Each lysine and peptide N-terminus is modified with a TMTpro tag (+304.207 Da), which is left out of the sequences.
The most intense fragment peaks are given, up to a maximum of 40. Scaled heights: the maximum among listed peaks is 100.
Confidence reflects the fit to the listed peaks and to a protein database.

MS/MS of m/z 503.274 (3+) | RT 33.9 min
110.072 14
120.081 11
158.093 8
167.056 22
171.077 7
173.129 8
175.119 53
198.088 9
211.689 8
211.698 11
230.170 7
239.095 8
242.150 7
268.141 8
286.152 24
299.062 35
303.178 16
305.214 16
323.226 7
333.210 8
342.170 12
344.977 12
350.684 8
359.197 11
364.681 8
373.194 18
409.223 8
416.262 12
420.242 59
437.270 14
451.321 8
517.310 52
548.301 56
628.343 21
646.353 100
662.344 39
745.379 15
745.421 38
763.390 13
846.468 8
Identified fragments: 175.119: y1; 303.178: y2; 416.262: y3; 517.310: y4; 646.353: y5; 745.421: y6; 846.468: y7; 420.242: b1; 548.301: b2; 662.344: b3; 763.390: b4; 158.093: y1-NH3; 286.152: y2-NH3; 628.343: y5-H2O; 745.379: b4-H2O; 242.150: int(LQ); 305.214: whole tag
Candidate: DQNTVETLQR - confident
Calculated mass: 1506.7963 Da
Share of listed intensity explained: 67%
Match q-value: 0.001
Protein: Spectrin beta chain, non-erythrocytic 1 (Sptbn1, Q62261)
Position in protein: 1835-1844
Taxon: Mus musculus
Measured neutral mass: 1506.800 Da
Residues whose order the peaks leave open: none

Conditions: The sample was obtained from Mus musculus. Sample conditions: material: whole brain. Digestion of the proteins employed trypsin. Spectra were acquired by HCD fragmentation; the instrument was Q Exactive HF-X.